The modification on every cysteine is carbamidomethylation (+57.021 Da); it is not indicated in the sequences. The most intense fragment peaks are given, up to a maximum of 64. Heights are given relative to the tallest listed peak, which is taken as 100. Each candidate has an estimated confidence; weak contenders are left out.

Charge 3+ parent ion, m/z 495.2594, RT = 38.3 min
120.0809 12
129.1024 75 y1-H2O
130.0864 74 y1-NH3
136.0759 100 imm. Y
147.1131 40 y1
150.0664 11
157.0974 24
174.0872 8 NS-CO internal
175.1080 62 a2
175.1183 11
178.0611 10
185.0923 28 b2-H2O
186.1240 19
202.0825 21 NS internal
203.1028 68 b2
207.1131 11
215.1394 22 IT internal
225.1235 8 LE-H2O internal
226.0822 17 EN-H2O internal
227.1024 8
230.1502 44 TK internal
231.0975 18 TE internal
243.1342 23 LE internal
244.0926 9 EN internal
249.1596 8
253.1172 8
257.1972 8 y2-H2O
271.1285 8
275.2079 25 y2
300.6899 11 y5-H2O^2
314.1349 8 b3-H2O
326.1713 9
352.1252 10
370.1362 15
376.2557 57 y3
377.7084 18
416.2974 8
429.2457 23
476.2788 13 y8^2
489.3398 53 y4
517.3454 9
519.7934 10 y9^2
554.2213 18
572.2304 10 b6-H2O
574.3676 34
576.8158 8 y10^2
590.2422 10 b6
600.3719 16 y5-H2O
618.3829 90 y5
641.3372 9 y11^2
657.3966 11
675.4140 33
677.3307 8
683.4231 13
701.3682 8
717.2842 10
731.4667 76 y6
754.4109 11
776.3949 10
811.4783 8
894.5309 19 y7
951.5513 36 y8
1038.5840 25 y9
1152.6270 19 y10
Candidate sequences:
  TTENSGYLEITKK, probability 0.99
Mods: none
Monoisotopic mass: 1482.7566 Da
From protein: Bile salt-activated lipase (CEL, P19835)
Protein positions: 512-524
Species: Homo sapiens
Neutral mass: 1482.756 Da
Order taken from the database: none

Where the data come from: The sample is from Homo sapiens. Conditions of this sample: clinical group: histologically normal; time: fetal; material: gut; extract: basic reversed-phase peptide fractionation; method: basic reversed-phase fractionation, LTQ Orbitrap Elite; fraction: 14. Note that fragmentation was by HCD.